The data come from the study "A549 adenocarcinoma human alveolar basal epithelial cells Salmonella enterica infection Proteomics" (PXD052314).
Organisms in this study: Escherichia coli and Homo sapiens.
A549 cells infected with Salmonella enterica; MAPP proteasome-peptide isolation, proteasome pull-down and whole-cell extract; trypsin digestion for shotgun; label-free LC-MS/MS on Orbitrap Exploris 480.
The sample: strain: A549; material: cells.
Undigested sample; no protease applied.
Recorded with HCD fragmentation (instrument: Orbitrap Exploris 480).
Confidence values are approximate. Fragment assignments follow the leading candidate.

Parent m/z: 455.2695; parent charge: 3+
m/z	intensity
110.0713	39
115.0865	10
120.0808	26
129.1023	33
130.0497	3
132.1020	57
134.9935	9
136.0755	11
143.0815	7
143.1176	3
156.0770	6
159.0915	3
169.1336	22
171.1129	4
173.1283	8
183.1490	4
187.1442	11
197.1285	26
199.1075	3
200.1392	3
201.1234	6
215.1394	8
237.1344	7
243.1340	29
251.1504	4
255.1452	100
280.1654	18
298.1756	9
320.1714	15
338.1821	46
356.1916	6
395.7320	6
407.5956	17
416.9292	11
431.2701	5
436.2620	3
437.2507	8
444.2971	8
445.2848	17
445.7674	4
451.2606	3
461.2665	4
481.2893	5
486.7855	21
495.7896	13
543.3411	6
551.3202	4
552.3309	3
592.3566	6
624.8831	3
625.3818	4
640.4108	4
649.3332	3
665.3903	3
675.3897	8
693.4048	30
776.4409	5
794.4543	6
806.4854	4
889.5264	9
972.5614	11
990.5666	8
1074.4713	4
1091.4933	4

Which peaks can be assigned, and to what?
y1 +L (132.1020), b2 +AA (143.0815), b6 (592.3566), b7 +T (693.4048), b8(2+) +P (395.7320), b9 +V (889.5264), b10 +T (990.5666), b10(2+) (495.7896), b11(2+) +L (552.3309), y2-H2O (243.1340), b5-H2O (461.2665), b7-H2O (675.3897), b9-H2O(2+) (436.2620), b10-H2O (972.5614), b10-H2O(2+) (486.7855), a2 (115.0865), int TPV-H2O (280.1654), int TPV (298.1756), immonium H (110.0713)

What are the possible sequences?
AAAKHLTPVTLEL - 99%

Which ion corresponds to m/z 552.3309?
m/z 552.3309 is assigned as b11(2+), that is, the first 11 residues (AAAKHLTPVTL), charge 2+.